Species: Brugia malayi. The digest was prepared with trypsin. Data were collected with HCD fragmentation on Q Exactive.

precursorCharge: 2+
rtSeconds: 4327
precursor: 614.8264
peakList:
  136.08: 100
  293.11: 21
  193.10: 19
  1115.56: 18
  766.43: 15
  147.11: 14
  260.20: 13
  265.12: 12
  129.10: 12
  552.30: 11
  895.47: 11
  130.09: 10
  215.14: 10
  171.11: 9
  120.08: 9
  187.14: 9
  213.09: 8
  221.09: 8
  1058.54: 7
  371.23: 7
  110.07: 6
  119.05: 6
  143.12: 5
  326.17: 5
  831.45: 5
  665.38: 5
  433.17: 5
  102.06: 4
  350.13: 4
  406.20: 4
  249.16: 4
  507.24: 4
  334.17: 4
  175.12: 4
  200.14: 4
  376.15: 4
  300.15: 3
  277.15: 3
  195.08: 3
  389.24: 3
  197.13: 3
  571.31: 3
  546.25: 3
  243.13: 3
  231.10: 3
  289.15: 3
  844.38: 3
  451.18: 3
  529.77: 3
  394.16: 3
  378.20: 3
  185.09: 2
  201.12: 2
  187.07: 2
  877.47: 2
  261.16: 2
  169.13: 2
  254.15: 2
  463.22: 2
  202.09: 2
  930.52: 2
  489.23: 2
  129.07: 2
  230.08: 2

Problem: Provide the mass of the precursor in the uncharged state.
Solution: First m/z − 1.00728, then × 2: 1227.638 Da.

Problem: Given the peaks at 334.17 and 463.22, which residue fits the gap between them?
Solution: The gap equals 129.05 and corresponds to glutamate (E), which has a residue mass of 129.04.

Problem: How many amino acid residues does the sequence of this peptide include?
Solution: Residue count: 10.

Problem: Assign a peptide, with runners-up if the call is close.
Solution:
1. IGYETIYEIK - very high

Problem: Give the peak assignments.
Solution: 147.11 -> y(1) +K, 260.20 -> y(2) +I, 389.24 -> y(3) +E, 552.30 -> y(4) +Y, 665.38 -> y(5) +I, 766.43 -> y(6) +T, 895.47 -> y(7) +E, 1058.54 -> y(8) +Y, 529.77 -> y(8)²⁺, 1115.56 -> y(9) +G, 171.11 -> b(2) +IG, 334.17 -> b(3) +Y, 463.22 -> b(4) +E, 129.10 -> y(1)-H2O, 130.09 -> y(1)-NH3, 371.23 -> y(3)-H2O, 877.47 -> y(7)-H2O, 546.25 -> b(5)-H2O, 143.12 -> a(2), 187.14 -> TI-CO internal, 193.10 -> GY-CO internal, 197.13 -> TI-H2O internal, 213.09 -> ET-H2O internal, 215.14 -> TI internal, 221.09 -> GY internal, 231.10 -> ET internal, 243.13 -> EI internal, 249.16 -> IY-CO internal, 265.12 -> YE-CO internal, 277.15 -> IY internal, 293.11 -> YE internal, 350.13 -> GYE internal, 376.15 -> YET-H2O internal, 378.20 -> TIY internal, 394.16 -> YET internal, 406.20 -> IYE internal, 451.18 -> GYET internal, 507.24 -> YETI internal, 102.06 -> imm. E, 136.08 -> imm. Y

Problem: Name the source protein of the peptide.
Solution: aralkylamine N-acetyltransferase (Bm9852, A0A0H5SKE2), residues 204 to 213 (not unique: other genes encoding it, 2).